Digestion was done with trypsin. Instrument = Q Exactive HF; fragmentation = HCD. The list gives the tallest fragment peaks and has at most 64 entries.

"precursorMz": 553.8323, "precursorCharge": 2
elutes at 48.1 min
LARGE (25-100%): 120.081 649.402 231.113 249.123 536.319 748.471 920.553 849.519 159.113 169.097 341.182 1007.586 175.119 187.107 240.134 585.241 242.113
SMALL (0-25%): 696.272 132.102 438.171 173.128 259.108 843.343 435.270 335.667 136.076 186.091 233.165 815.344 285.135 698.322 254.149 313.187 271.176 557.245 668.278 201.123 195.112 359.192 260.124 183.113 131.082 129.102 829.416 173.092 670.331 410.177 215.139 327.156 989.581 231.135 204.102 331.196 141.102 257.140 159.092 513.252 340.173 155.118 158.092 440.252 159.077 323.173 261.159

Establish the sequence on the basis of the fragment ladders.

From precursor m/z 553.8323 and charge 2+, the neutral mass comes to 1105.650 Da.

y fragments, read from the C-terminus, starting with one water and one proton (19.018):
y1 175.119: +156.101 = R
y3 435.270: +260.151 = tentatively F + L/I, order unknown
y4 536.319: +101.049 = T
y5 649.402: +113.083 = L/I
y6 748.471: +99.069 = V
y7 849.519: +101.048 = T
y8 920.553: +71.034 = A
y9 1007.586: +87.033 = S
Final y -> MH+: 99.07 = V

b series | from N-terminus | start H+ (1.007):
b2 187.107: +186.100 = tentatively S + V, order unknown
b4 359.192: +172.085 = tentatively A + T, order unknown

That gives VSATVLT<260.151>R; these steps do not settle the rest. Leu and Ile weigh the same, so both are written L.

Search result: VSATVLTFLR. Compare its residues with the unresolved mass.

260.151 = FL (calculated 260.152)
The peptide's calculated mass is 1105.650 Da.

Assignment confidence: 0.99
Fragment matches:
120.08 → immonium F
131.08 → internal SA-CO
158.09 → y1-NH3
159.08 → internal SA
159.11 → a2
169.10 → b2-H2O
173.09 → internal AT
173.13 → internal TV-CO
175.12 → y1
183.11 → internal TV-H2O
187.11 → b2
201.12 → internal TV
215.14 → internal LT
231.11 → internal TF-H2O
233.17 → internal FL-CO
240.13 → b3-H2O
242.11 → internal SAT-H2O
249.12 → internal TF
260.12 → internal SAT
261.16 → internal FL
271.18 → y2-NH3
331.20 → a4
341.18 → b4-H2O
359.19 → b4
435.27 → y3
440.25 → b5-H2O
536.32 → y4
649.40 → y5
748.47 → y6
849.52 → y7
920.55 → y8
989.58 → y9-H2O
1007.59 → y9